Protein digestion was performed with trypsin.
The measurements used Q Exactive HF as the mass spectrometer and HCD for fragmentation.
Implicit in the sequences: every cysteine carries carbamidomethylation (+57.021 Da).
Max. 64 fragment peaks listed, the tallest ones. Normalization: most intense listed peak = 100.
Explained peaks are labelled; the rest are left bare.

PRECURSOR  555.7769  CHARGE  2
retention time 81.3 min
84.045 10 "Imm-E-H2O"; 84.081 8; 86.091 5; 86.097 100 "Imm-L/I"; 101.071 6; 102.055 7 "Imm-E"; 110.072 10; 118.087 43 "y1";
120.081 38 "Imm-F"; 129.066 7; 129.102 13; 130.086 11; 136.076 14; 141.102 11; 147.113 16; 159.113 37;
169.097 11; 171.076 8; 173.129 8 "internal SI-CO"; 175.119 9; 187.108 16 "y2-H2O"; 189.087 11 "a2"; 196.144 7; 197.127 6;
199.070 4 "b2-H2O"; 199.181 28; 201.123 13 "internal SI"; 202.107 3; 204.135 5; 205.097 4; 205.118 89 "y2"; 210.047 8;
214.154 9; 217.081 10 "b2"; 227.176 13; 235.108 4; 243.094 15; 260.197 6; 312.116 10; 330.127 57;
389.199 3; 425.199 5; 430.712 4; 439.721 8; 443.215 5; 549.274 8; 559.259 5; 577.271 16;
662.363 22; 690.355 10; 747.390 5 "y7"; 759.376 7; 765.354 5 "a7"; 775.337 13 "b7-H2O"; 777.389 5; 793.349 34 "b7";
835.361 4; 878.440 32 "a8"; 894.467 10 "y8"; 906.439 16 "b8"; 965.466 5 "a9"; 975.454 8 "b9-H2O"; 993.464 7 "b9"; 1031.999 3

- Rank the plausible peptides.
  TDFREGSISV, 99%

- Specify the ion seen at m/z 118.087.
  The peak at m/z 118.087 belongs to y1, i.e. the last residue (V), charge 1+.

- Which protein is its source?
  2-hydroxyacyl-CoA lyase 2 (T26C12.1, O61856, Caenorhabditis elegans), residues 631 to 640.

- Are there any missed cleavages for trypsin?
  The enzyme failed to cut after R4, giving a count of 1.

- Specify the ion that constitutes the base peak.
  Identity of m/z 86.097: Imm-L/I - the immonium ion of leucine or isoleucine.